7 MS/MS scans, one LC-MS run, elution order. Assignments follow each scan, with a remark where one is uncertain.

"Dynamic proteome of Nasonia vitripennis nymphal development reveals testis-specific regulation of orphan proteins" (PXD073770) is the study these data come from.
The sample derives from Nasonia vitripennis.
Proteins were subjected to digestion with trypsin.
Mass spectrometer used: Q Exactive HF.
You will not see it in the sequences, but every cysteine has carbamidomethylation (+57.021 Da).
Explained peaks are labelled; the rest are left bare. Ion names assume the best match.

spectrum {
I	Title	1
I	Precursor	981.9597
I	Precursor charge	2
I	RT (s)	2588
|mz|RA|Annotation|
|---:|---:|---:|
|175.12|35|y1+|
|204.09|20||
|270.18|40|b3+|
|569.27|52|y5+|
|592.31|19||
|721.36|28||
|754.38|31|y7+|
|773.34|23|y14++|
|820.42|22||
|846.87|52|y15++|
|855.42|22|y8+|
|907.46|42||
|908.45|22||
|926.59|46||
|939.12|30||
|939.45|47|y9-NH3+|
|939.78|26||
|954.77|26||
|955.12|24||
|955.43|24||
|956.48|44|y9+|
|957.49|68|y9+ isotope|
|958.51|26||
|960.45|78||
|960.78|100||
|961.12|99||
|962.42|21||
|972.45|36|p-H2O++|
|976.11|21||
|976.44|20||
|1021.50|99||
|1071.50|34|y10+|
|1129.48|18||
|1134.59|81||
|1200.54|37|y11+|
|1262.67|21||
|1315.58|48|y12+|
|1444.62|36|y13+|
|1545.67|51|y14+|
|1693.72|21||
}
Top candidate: IGVFTEDEDTTGKSYSGR as its M+1 isotope (99%)

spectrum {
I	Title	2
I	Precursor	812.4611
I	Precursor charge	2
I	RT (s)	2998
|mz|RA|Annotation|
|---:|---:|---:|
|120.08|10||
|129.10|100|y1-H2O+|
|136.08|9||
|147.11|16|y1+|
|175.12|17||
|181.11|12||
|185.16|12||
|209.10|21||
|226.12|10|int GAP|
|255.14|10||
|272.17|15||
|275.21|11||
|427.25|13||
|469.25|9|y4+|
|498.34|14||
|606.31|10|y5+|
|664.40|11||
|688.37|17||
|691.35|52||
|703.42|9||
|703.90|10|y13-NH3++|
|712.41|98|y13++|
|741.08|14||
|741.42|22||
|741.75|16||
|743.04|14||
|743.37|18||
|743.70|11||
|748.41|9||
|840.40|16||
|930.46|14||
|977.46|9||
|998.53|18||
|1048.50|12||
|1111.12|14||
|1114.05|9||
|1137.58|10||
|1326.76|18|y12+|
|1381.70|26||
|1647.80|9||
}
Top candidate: AGAPPGLLNIIHGQHK as its M+1 isotope (90%)

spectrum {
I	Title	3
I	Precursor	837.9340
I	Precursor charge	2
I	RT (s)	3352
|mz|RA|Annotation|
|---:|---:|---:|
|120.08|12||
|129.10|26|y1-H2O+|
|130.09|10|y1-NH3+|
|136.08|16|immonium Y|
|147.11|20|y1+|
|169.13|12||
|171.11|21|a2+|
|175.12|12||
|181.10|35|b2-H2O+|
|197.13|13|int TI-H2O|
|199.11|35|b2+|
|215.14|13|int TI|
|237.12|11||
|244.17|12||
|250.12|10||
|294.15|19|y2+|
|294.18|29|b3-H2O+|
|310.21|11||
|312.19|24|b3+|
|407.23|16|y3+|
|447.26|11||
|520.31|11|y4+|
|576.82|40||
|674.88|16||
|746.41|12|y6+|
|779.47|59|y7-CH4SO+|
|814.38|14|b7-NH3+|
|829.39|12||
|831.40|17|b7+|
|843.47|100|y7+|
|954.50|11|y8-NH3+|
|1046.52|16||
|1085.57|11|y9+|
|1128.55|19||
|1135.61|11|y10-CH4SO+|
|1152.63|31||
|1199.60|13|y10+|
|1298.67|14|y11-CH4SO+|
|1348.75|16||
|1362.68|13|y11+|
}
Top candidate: PTIYNNQPPELLM[Oxidation]K as its M+1 isotope (90%)

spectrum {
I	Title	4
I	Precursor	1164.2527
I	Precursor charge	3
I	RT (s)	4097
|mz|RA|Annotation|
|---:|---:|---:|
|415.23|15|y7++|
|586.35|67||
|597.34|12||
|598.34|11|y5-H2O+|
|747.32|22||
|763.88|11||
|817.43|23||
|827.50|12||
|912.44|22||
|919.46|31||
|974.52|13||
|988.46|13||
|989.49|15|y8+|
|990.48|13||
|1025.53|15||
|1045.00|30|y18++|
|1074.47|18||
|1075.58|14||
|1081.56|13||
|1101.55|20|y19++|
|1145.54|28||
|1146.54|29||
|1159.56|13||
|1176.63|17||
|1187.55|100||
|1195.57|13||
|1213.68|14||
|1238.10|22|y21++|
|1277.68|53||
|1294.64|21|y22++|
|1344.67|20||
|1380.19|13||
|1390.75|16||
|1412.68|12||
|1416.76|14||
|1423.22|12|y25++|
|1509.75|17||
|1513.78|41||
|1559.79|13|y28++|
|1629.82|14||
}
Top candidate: ASNVTATSAVISWLPSNSNHQHVVCVNNVEVR as its M+1 isotope (85%) or other (15%)

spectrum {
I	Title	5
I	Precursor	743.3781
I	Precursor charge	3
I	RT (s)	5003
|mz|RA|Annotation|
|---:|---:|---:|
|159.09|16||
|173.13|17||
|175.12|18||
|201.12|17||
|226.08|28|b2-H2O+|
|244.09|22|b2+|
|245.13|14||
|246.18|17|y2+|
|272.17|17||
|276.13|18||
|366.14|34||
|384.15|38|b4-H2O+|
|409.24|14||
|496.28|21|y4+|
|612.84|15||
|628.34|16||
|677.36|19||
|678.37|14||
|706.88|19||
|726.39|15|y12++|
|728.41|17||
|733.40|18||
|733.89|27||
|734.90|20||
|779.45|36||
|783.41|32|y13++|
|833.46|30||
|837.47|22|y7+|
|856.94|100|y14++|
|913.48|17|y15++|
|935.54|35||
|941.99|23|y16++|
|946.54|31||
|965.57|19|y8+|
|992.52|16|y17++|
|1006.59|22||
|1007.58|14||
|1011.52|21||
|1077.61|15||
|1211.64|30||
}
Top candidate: ENTGIFNEEEVKDLISYVK as its M+1 isotope (99%)

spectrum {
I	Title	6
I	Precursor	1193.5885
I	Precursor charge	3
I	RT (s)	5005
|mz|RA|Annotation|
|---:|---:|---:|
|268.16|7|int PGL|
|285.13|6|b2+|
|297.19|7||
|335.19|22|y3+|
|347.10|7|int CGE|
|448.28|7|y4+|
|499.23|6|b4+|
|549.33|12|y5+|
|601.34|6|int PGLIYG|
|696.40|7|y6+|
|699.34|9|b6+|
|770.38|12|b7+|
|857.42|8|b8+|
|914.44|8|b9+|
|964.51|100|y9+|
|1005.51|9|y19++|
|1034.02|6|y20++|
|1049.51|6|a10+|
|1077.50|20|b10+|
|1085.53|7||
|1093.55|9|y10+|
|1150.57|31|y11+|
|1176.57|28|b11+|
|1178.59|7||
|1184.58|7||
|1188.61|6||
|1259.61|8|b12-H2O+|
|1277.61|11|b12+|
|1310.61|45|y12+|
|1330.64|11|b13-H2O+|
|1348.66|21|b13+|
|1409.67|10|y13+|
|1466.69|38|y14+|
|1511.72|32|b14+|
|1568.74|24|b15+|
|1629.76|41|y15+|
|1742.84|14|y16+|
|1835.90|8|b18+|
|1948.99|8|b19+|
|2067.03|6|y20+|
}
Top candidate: FHVDSLASGYVTAYGPGLIYGVCGEPGNFTISTK as its M+1 isotope (99%)

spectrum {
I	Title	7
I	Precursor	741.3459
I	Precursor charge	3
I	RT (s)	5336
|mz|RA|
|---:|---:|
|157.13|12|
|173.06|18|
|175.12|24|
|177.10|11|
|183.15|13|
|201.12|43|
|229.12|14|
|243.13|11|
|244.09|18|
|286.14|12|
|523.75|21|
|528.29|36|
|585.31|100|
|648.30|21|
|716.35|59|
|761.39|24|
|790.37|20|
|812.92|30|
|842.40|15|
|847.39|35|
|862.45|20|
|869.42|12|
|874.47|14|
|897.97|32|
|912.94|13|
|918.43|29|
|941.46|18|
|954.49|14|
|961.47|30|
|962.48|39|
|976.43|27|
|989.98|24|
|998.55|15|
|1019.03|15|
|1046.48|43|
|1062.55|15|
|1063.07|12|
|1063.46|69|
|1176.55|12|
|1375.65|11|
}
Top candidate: none found